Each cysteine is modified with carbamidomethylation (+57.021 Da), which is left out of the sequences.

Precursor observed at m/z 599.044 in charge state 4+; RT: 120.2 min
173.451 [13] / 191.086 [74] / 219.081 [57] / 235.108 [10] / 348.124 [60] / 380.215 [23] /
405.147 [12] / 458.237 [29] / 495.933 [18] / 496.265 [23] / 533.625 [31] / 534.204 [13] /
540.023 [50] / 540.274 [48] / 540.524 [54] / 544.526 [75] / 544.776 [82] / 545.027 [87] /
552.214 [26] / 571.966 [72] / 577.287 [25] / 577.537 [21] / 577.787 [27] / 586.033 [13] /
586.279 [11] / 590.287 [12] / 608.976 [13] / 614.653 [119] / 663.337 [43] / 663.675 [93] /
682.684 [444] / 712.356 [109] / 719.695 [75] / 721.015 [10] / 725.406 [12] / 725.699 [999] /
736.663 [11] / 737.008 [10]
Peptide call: SMEGFQDLLNMRPDQSNVRR (prob. 0.90)
Mods: none | Calculated mass: 2392.1376 Da | Bonds covered: 10 of 19 | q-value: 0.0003
Labelled peaks:
191.086: a2
219.081: b2
348.124: b3
380.215: y6++
405.147: b4
458.237: y11+++
495.933: y12+++
496.265: y12+++ isotope
533.625: y13+++
534.204: b5-H2O
544.526: y18++++
544.776: y18++++ isotope
545.027: y18++++ 2nd isotope
552.214: b5
571.966: y14+++
577.287: y19++++
577.537: y19++++ isotope
577.787: y19++++ 2nd isotope
614.653: y15+++
663.675: y16+++
682.684: y17+++
725.699: y18+++

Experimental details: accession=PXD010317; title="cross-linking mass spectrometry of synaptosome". The biological material was derived from Mus musculus. Cross-linking mass spectrometry with the MS-cleavable cross-linker DSSO was used to map protein-protein interactions and complex architecture in synaptosome and microsome fractions from mouse hippocampus and cerebellum. Each preparation was fractionated by strong cation exchange and the later, higher-charged fractions were analysed by LC-MS. Experimental condition: run type: fraction series; strain: C57BL/6; material: cerebellum; extract: synaptosome fraction; treatment: DSSO cross-linking; fraction: SCX fraction 19. Protein cleavage by trypsin. Fragment spectra were generated by CID and measured on LTQ Orbitrap Elite.